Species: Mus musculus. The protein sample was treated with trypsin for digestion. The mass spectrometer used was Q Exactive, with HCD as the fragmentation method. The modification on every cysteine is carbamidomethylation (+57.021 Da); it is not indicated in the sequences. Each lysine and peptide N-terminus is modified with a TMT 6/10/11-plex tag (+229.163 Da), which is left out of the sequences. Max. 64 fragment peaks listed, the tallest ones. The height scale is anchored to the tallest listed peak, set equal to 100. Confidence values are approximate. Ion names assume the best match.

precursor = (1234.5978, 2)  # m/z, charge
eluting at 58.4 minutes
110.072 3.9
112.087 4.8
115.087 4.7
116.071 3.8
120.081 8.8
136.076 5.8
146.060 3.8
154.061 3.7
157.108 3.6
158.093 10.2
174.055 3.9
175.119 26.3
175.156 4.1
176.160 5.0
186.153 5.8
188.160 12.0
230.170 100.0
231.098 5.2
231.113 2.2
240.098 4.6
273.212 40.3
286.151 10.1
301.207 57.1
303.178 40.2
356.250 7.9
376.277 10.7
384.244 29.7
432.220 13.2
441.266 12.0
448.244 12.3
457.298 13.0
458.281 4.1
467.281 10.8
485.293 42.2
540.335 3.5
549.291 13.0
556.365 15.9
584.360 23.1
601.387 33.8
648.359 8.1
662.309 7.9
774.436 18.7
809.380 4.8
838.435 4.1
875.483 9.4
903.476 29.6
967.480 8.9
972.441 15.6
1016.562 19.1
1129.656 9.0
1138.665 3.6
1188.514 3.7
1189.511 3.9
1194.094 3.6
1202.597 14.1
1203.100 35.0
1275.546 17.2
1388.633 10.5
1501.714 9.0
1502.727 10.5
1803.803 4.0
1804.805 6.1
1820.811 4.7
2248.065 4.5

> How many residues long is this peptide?
Peptide length = 18 residues.

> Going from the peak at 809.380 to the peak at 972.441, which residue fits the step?
The peaks are 163.061 apart, matching tyrosine (Y) with residue mass 163.063.

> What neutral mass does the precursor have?
Neutral mass = 2 × (m/z − 1.00728) = 2467.181 Da.

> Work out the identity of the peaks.
m/z 175.119: y1
m/z 303.178: y2
m/z 432.220: y3
m/z 662.309: y5
m/z 809.380: y6
m/z 972.441: y7
m/z 1188.514: y9
m/z 1275.546: y10
m/z 1388.633: y11
m/z 1501.714: y12
m/z 301.207: b1
m/z 448.244: b2
m/z 549.291: b3
m/z 648.359: b4
m/z 838.435: b5
m/z 967.480: b6
m/z 157.108: y1-H2O
m/z 158.093: y1-NH3
m/z 286.151: y2-NH3
m/z 1803.803: y14-NH3
m/z 384.244: b2-CH4SO
m/z 485.293: b3-CH4SO
m/z 584.360: b4-CH4SO
m/z 774.436: b5-CH4SO
m/z 903.476: b6-CH4SO
m/z 1016.562: b7-CH4SO
m/z 273.212: a1
m/z 1202.597: precursor-CH4SO++
m/z 112.087: imm(R-NH3)
m/z 120.081: imm(F)
m/z 136.076: imm(Y)
m/z 230.170: cleaved tag
m/z 1189.511: y9 iso1
m/z 1203.100: precursor-CH4SO++ iso1
m/z 1502.727: y12 iso1
m/z 1804.805: y14-NH3 iso1

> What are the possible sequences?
{"AM(+15.99)TVW(+3.99)ELISSEYFTEEQR": "highly likely, 90%"}

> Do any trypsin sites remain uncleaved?
None present.

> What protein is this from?
Plectin (Plec, Q9QXS1), residues 3394 to 3411.

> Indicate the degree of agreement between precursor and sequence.
The calculated value is m/z 1234.5963, and the resulting error is +1.2 ppm.